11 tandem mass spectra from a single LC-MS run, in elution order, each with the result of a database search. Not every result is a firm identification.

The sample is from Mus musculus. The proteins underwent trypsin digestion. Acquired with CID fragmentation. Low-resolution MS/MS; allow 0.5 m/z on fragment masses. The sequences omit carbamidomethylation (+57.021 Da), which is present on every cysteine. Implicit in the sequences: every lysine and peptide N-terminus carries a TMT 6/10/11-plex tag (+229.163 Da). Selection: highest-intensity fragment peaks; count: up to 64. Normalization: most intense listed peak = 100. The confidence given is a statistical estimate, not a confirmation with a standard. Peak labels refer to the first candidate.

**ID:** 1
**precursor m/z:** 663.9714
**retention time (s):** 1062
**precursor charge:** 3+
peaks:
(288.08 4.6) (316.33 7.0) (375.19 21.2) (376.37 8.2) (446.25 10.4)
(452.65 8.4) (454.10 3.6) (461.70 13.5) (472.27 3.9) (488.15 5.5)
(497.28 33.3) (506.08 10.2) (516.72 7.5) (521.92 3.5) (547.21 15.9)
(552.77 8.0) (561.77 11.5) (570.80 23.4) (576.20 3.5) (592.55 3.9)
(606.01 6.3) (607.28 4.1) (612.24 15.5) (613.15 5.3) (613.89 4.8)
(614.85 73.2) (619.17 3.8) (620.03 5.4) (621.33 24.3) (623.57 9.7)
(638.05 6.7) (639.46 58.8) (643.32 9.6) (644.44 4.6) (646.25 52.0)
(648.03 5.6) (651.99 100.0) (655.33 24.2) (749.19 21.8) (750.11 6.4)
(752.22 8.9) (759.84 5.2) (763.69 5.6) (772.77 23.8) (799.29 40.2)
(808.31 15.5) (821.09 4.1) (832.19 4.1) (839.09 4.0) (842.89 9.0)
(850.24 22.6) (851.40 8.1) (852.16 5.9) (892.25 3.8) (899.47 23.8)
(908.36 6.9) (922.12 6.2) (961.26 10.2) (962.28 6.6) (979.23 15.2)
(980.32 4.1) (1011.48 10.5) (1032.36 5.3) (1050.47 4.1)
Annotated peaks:
288.08 y2 +IR
375.19 y3 +S
446.25 y4 +A
547.21 y5 +T
749.19 y7 +SD
850.24 y8 +T
979.23 y9 +E
1050.47 y10 +A
576.20 y11²⁺ +T
454.10 b2 +GS(ph)
638.05 b4 +PS
752.22 b6 +GG
1011.48 b9 +STA
506.08 b9²⁺
570.80 b10²⁺ +E
621.33 b11²⁺ +T
772.77 b14²⁺ +SDT
808.31 b15²⁺ +A
908.36 b17²⁺ +SI
639.46 y13-H2O²⁺
497.28 b9-H2O²⁺
561.77 b10-H2O²⁺
612.24 b11-H2O²⁺
799.29 b15-H2O²⁺
842.89 b16-H2O²⁺
899.47 b17-H2O²⁺
750.11 y7 isotope
851.40 y8 isotope
980.32 y9 isotope
Possible sequences:
  GS(ph)PSGGSTAETSDTASIR [fairly high]
  GSPS(ph)GGSTAETSDTASIR [very low]
Positional isomers that this scan does not fully resolve.
Mass error: +1.6 ppm
Matched intensity: 51%
Cleavages seen: 13 of 17
From protein: NHS-like protein 3 (Nhsl3, A2A7S8)
Taxon: Mus musculus

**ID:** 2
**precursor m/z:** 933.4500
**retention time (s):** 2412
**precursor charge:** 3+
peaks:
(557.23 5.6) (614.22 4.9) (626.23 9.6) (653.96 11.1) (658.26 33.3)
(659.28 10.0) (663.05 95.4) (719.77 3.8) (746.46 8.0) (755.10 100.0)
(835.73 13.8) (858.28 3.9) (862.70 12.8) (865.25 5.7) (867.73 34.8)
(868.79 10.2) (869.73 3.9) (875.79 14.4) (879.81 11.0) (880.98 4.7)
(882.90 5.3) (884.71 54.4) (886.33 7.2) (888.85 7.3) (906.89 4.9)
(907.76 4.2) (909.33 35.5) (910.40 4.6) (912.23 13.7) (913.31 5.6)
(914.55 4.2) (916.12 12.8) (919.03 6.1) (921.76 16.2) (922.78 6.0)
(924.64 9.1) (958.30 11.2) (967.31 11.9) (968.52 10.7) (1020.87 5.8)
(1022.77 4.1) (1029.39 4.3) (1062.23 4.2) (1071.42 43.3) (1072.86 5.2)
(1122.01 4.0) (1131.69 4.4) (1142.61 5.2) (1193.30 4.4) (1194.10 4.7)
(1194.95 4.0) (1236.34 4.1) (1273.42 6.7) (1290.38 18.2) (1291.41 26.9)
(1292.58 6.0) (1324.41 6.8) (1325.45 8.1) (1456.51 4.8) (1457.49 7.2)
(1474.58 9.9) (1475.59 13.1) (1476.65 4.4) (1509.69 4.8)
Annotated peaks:
626.23 y3 +SYK
614.22 y10²⁺
1324.41 y11 +P
663.05 y11²⁺
867.73 y15²⁺
958.30 y16²⁺ +T(ph)
1071.42 y18²⁺ +PE
557.23 b4
658.26 b5 +T
1290.38 b10
1474.58 b12 +PS
906.89 b16²⁺
653.96 y11-H2O²⁺
909.33 y16-H3PO4²⁺
967.31 b8-H3PO4
1273.42 b10-NH3
1456.51 b12-H2O
659.28 b5 isotope
Possible sequences:
  GQAATPET(ph)PQPSPPSGSGSESYK [low]
  GQAATPETPQPS(ph)PPSGSGSESYK [very low]
Positional isomers that this scan does not fully resolve.

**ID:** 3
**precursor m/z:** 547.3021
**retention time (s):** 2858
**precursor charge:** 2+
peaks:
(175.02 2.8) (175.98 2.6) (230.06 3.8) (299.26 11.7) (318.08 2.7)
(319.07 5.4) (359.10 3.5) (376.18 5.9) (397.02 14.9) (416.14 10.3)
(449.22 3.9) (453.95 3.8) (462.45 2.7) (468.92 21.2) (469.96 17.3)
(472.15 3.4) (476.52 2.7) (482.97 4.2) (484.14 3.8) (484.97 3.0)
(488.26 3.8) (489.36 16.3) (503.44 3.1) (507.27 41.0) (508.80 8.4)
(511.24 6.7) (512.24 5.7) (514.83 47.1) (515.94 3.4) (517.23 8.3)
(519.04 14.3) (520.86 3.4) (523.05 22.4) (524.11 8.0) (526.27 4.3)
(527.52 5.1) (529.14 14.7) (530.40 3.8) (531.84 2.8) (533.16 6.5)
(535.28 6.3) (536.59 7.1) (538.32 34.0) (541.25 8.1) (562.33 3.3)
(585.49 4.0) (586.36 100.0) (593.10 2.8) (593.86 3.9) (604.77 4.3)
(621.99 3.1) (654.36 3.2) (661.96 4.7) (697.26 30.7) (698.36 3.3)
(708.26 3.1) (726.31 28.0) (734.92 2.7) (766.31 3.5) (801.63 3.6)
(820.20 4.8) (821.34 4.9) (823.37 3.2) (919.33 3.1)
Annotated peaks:
175.02 y1 +R
359.10 y3 +AL
697.26 y6 +PQL
397.02 b1 +S(ph)
538.32 p-H2O²⁺
698.36 y6 isotope
Possible sequences:
  S(ph)PQLALR [fairly high]
Mass error: +0.1 ppm
Matched intensity: 14%
Cleavages seen: 3 of 6
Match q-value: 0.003
From protein: UBX domain-containing protein 6 (Ubxn6, Q99PL6)
Taxon: Mus musculus

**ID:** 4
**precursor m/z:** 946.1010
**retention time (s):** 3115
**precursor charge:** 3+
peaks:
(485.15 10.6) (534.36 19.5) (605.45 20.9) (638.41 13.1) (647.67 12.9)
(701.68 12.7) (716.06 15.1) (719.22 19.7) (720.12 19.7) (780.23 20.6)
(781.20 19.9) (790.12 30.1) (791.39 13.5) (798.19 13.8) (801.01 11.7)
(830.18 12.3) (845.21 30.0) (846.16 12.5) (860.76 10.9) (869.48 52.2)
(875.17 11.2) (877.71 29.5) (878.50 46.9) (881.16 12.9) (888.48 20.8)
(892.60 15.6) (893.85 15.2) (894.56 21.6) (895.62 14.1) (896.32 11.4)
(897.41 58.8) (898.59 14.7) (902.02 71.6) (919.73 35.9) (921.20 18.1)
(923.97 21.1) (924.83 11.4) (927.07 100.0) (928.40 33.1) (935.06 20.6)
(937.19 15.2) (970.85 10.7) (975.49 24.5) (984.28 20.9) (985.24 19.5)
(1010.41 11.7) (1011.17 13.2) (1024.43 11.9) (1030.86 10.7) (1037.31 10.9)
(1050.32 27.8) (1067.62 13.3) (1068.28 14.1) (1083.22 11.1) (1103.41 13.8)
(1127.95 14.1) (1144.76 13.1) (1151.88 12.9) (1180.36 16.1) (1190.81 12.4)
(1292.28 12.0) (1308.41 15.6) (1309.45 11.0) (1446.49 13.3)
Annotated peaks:
534.36 y3 +TGK
605.45 y4 +A
719.22 y5 +N
790.12 y6 +A
919.73 y7 +E
1308.41 y10 +EEM
877.71 y14²⁺
970.85 y16²⁺ +AD
1127.95 y19²⁺ +LAE
896.32 b6
1151.88 b19²⁺
485.15 b3-H3PO4
716.06 b12-H3PO4²⁺
780.23 b13-H3PO4²⁺
1010.41 b17-H3PO4²⁺
1067.62 b18-H3PO4²⁺
647.67 y16³⁺ or b11-H3PO4²⁺
869.48 b7-H3PO4 or y14-NH3²⁺
1050.32 y8 or b17-H2O²⁺
1309.45 y10 isotope
Possible sequences:
  EGS(ph)LAEADHTAHEEMEANATGK [high]
Mass error: +0.8 ppm
Matched intensity: 30%
Cleavages seen: 9 of 21
From protein: SAFB-like transcription modulator (Sltm, Q8CH25)
Taxon: Mus musculus

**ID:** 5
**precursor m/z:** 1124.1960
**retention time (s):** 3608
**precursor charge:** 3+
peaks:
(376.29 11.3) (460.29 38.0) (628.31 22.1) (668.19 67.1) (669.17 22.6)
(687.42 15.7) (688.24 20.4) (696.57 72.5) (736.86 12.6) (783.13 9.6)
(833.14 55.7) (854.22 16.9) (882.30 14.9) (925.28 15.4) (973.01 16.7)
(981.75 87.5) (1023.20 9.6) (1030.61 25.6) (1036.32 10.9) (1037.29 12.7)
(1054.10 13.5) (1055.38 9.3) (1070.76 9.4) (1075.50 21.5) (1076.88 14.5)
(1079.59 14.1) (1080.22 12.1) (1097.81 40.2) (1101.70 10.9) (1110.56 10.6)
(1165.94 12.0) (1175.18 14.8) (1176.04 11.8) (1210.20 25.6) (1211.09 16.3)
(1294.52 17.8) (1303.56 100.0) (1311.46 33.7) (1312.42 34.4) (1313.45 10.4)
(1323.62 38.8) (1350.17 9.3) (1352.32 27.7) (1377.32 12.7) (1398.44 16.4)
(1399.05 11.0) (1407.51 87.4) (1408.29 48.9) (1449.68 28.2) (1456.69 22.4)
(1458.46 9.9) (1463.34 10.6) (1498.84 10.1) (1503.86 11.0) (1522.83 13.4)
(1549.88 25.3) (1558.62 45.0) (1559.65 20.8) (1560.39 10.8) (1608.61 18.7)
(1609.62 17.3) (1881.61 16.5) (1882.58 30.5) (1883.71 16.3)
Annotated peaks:
376.29 y1 +K
668.19 y3 +YE
783.13 y4 +D
854.22 y5 +A
981.75 y15²⁺
1030.61 y16²⁺ +P
687.42 y16³⁺
1323.62 y21²⁺
1407.51 y23²⁺ +AP
460.29 b2 +TE
628.31 b4 +PA
925.28 b7 +PAE
1311.46 b10 +EQE
1608.61 b13 +PAE
1881.61 b16 +GTD
1352.32 b23²⁺
696.57 y10-H3PO4²⁺
973.01 y15-H2O²⁺
1210.20 b21-H3PO4²⁺
1303.56 b23-H3PO4²⁺
833.14 b14²⁺ or y13-H3PO4²⁺
882.30 y13²⁺ or y22-H3PO4³⁺
1036.32 y7-H3PO4 or b8-H2O
1294.52 b22²⁺ or b10-NH3
669.17 y3 isotope
1312.42 b10 isotope
1609.62 b13 isotope
Possible sequences:
  TEPAPAEEQEPAEGTDQARLS(ph)ADYEK [fairly high]
  TEPAPAEEQEPAEGT(ph)DQARLSADYEK [very low]
Positional isomers that this scan does not fully resolve.
Mass error: +0.2 ppm
Matched intensity: 59%
Cleavages seen: 13 of 25
From protein: A-kinase anchor protein 12 (Akap12, Q9WTQ5)
Taxon: Mus musculus

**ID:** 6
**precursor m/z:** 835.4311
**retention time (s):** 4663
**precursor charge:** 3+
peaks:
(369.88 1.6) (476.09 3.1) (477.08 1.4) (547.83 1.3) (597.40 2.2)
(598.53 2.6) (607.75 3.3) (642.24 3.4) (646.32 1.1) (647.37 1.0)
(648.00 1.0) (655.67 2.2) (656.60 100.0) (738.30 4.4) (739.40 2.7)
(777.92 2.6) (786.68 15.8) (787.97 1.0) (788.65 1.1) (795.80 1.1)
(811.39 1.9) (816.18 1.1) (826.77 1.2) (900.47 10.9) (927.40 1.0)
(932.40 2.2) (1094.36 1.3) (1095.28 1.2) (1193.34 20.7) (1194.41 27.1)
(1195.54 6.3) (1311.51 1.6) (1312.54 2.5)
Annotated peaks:
738.30 y5
1311.51 y10
656.60 y10²⁺
642.24 b4
1094.36 b8
1193.34 b9 +V
597.40 b9²⁺
1312.54 y11-H3PO4
739.40 y5 isotope
Possible sequences:
  EGPEPPEEVPPPTT(ph)PPAPK [medium]
  EGPEPPEEVPPPT(ph)TPPAPK [very low]
Positional isomers that this scan does not fully resolve.
From protein: Protein PRRC2A (Prrc2a, Q7TSC1)
Taxon: Mus musculus

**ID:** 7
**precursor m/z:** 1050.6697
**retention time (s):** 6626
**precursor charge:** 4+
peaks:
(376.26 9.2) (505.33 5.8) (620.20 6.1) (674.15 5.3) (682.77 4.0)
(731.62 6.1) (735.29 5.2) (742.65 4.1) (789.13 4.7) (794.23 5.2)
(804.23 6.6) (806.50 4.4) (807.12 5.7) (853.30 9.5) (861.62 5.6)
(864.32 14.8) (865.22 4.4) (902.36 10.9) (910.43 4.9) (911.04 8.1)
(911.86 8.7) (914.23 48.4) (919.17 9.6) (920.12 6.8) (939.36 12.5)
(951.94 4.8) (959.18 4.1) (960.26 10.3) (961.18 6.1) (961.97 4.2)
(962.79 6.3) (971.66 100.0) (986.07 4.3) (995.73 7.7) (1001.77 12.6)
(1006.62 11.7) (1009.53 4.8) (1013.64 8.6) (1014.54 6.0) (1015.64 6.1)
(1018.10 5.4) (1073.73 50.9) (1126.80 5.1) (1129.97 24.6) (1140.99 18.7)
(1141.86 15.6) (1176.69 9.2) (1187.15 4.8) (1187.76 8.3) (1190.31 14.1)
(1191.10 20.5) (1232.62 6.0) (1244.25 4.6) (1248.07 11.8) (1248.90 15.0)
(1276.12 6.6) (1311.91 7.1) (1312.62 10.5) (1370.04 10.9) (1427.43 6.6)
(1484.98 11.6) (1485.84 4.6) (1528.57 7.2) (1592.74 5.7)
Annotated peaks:
376.26 y1 +K
505.33 y2 +E
620.20 y3 +D
735.29 y4 +D
902.36 y5 +S(ph)
1232.62 y8 +SQD
911.04 y14²⁺
960.26 y15²⁺ +V
1073.73 y17²⁺ +PE
1129.97 y18²⁺ +L
1187.76 y19²⁺ +D
864.32 b13²⁺
914.23 b14²⁺ +V
971.66 b15²⁺ +D
1140.99 b18²⁺ +LPE
1190.31 b19²⁺ +V
1248.07 b20²⁺ +D
1370.04 b23²⁺ +GAD
1484.98 b25²⁺ +DD
682.77 y10-H3PO4²⁺
853.30 b5-H2O or y13²⁺
Possible sequences:
  FSEM(ox)MDHMGGDEDVDLPEVDGADDDSQDS(ph)DDEK [low]
  FSEMM(ox)DHMGGDEDVDLPEVDGADDDSQDS(ph)DDEK [low]
  FSEMMDHM(ox)GGDEDVDLPEVDGADDDSQDS(ph)DDEK [very low]
Positional isomers that this scan does not fully resolve.
From protein: Prostaglandin E synthase 3 (Ptges3, Q9R0Q7)
Taxon: Mus musculus

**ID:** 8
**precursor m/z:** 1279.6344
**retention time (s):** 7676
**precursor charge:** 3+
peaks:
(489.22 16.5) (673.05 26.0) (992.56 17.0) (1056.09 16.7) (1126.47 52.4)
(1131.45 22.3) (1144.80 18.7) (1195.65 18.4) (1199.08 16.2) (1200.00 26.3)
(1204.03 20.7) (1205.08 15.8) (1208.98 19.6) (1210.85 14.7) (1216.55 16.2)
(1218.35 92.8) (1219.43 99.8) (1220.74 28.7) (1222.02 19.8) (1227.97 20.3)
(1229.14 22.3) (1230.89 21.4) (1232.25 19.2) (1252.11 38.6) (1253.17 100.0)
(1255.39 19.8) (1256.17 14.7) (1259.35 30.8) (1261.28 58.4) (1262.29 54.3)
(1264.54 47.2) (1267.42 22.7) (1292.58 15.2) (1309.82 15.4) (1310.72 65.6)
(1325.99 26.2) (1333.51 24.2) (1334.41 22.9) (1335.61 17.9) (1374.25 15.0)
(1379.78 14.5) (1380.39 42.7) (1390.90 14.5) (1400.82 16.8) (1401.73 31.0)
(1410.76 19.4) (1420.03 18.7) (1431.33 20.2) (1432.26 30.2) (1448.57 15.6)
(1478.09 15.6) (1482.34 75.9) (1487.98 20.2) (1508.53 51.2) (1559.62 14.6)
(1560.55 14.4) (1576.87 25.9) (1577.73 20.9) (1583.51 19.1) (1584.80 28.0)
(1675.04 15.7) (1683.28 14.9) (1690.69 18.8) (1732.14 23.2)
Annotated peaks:
489.22 y2 +IK
992.56 y6
1218.35 y8 +PE
1333.51 y9 +D
1448.57 y10 +D
1675.04 b28²⁺
1559.62 y11-NH3
1292.58 y21-H2O²⁺
1261.28 b22-H3PO4²⁺
1374.25 b24-H3PO4²⁺
1478.09 b25-H2O²⁺
1131.45 b8-NH3 or b19²⁺
1309.82 b23-H3PO4²⁺ or b22²⁺
1334.41 y9 isotope
Possible sequences:
  RCSVTSVESTVSS(ph)GTQTAIQDDPEQFEVIK [very low]
  RCSVTSVESTVSSGTQT(ph)AIQDDPEQFEVIK [very low]
  RCSVTSVESTVS(ph)SGTQTAIQDDPEQFEVIK [very low]
  RCSVTSVESTVSSGT(ph)QTAIQDDPEQFEVIK [very low]
Positional isomers that this scan does not fully resolve.

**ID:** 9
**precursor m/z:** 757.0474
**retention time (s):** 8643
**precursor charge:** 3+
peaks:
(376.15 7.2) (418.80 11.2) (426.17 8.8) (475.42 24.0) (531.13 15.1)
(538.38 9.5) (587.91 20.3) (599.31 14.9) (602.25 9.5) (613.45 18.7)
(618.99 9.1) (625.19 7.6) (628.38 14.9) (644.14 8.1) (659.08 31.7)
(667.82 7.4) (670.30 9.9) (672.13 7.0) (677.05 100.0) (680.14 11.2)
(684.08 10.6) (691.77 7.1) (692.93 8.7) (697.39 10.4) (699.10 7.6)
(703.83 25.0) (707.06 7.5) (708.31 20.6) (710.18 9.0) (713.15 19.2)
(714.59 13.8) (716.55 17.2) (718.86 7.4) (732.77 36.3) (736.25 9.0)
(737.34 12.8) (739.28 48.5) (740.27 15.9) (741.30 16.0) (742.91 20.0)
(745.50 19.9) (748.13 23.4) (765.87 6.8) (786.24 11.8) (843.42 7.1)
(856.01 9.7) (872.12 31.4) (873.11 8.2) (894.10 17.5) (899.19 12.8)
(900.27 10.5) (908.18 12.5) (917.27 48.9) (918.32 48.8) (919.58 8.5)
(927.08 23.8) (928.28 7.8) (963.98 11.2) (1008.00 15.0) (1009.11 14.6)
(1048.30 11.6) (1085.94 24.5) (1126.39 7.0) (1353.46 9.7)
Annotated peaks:
741.30 y6
1126.39 y9 +AQW
628.38 y10²⁺ +E
677.05 y11²⁺ +P
917.27 b6
672.13 b10²⁺
872.12 b13²⁺ +WQS
1048.30 b16²⁺ +S(ph)LA
667.82 y11-H2O²⁺
786.24 b5-H2O
927.08 y7 or y16²⁺
Possible sequences:
  WLSTSIPEAQWQSS(ph)LAR [low]
  WLSTSIPEAQWQS(ph)SLAR [very low]
Positional isomers that this scan does not fully resolve.
From protein: Fatty acid synthase (Fasn, P19096)
Taxon: Mus musculus

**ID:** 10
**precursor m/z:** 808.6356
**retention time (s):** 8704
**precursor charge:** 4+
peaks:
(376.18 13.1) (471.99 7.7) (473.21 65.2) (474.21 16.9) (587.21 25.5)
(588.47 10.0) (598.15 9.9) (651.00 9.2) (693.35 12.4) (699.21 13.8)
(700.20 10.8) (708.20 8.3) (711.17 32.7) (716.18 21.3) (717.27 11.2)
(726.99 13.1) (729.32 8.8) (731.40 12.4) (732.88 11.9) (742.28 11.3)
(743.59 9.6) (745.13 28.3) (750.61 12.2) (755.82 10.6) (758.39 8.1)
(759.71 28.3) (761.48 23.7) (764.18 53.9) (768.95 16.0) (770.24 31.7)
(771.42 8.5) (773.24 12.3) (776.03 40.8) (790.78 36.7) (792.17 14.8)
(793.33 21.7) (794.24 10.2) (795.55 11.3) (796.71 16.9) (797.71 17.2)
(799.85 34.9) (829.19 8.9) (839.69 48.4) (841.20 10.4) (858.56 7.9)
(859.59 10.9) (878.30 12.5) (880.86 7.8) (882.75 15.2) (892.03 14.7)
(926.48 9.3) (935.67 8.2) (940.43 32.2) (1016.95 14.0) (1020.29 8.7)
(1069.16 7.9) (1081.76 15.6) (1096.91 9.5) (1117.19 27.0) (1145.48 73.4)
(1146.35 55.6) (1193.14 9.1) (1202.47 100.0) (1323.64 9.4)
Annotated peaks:
376.18 y1 +K
473.21 y2 +P
587.21 y3 +N
716.18 y4 +E
829.19 y5 +L
471.99 y6²⁺ +I
892.03 b12²⁺
935.67 b13²⁺ +S
1016.95 b14²⁺ +Y
1081.76 b15²⁺ +E
1117.19 b16²⁺ +A
1145.48 b17²⁺ +G
1202.47 b18²⁺ +I
699.21 y4-NH3
882.75 b12-H2O²⁺
926.48 b13-H2O²⁺
1193.14 b18-H2O²⁺
474.21 y2 isotope
717.27 y4 isotope
Possible sequences:
  S(ph)PWSM(ox)DENLM(ox)HISYEAGILENPK [very low]
  SPWSM(ox)DENLM(ox)HIS(ph)YEAGILENPK [very low]
  SPWS(ph)M(ox)DENLM(ox)HISYEAGILENPK [very low]
  SPWSM(ox)DENLM(ox)HISY(ph)EAGILENPK [very low]
Positional isomers that this scan does not fully resolve.
From protein: Argininosuccinate synthase (Ass1, P16460)
Taxon: Mus musculus

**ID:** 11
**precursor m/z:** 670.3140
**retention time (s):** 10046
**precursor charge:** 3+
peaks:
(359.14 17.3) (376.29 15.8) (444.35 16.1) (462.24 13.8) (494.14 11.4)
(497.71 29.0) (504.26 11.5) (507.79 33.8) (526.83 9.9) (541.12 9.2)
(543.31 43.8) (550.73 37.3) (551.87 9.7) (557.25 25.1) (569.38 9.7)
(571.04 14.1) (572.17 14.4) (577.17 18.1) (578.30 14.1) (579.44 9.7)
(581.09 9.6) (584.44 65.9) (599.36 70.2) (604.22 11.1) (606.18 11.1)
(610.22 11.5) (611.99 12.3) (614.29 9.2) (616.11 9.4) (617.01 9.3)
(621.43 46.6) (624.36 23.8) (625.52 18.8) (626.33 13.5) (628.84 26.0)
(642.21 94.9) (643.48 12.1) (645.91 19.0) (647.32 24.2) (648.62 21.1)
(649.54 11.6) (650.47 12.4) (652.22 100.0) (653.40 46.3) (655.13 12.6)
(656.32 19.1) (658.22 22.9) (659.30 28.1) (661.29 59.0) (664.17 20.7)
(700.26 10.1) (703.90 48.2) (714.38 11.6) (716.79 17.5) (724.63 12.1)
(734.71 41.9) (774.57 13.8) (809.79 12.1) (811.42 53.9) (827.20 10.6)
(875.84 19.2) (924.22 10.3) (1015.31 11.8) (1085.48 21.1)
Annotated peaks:
462.24 y4
577.17 y5 +D
664.17 y6 +S
811.42 y7 +F
1085.48 b8
543.31 b8²⁺
716.79 b11²⁺ +LFS
774.57 b12²⁺ +D
809.79 b13²⁺ +A
550.73 b9-H3PO4²⁺
624.36 b10-H3PO4²⁺
Possible sequences:
  SLSGS(ph)LCALFSDAESR [low]
  SLS(ph)GSLCALFSDAESR [very low]
  S(ph)LSGSLCALFSDAESR [very low]
Positional isomers that this scan does not fully resolve.
From protein: Isoform 2 of Translation initiation factor eIF2B subunit delta (Eif2b4, Q61749-2)
Taxon: Mus musculus